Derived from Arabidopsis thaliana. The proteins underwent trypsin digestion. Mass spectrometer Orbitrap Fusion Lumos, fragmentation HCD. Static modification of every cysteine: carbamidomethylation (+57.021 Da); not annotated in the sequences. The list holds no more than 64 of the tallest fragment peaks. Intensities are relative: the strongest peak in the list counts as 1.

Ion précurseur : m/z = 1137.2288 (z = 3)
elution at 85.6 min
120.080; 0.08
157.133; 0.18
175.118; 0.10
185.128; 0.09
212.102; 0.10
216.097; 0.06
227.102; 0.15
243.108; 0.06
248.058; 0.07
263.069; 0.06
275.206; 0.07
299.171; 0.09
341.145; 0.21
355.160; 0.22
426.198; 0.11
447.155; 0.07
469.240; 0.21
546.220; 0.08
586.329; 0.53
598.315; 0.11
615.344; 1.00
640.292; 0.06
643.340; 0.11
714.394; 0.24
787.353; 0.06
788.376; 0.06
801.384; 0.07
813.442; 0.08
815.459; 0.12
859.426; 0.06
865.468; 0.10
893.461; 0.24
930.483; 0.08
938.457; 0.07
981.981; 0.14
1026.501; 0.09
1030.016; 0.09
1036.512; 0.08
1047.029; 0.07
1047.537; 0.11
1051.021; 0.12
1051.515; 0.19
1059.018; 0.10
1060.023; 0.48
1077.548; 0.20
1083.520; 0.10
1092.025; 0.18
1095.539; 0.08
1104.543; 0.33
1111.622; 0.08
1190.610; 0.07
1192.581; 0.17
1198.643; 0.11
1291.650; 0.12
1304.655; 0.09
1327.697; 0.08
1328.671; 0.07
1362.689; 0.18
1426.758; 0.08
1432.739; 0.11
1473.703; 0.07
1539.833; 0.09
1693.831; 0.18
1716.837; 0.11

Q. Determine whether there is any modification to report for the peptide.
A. No, none.

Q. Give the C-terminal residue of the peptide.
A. That is lysine (K).

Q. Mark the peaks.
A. 275.206: y2 +KK, 615.344: y5 +PNE, 815.459: y7 +TV, 930.483: y8 +D, 1192.581: y10 +DF, 1291.650: y11 +V, 1362.689: y12 +A, 1716.837: y15 +PEQ, 185.128: b2 +AI, 299.171: b3 +N, 893.461: b8, 1077.548: b10 +PS, 1304.655: b12 +IN, 1432.739: b13 +Q, 1693.831: b15 +FN, 1060.023: b19 2+, 598.315: y5-NH3, 1473.703: y13-NH3, 801.384: y14-H2O 2+, 1051.021: b19-H2O 2+, 1051.515: b19-NH3 2+, 157.133: a2, 865.468: a8, 212.102: internal NP, 216.097: internal NT, 227.102: internal PE, 243.108: internal NQ, 341.145: internal NPE, 355.160: internal PEQ, 426.198: internal PEQA, 469.240: internal PNEK, 640.292: internal PEQAVD, 120.080: imm(F)

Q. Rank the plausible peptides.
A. AINTGWLHPSINQFNPEQAVDFDTVPNEKK
Assignment confidence: 0.99

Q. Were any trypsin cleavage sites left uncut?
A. 1 missed: after K29.

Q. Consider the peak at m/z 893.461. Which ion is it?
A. The peak at m/z 893.461 is the ion b8, which here means the first 8 residues (AINTGWLH), charge 1+.

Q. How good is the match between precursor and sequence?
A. The deviation from the calculated m/z of 1137.2319 is -2.7 ppm.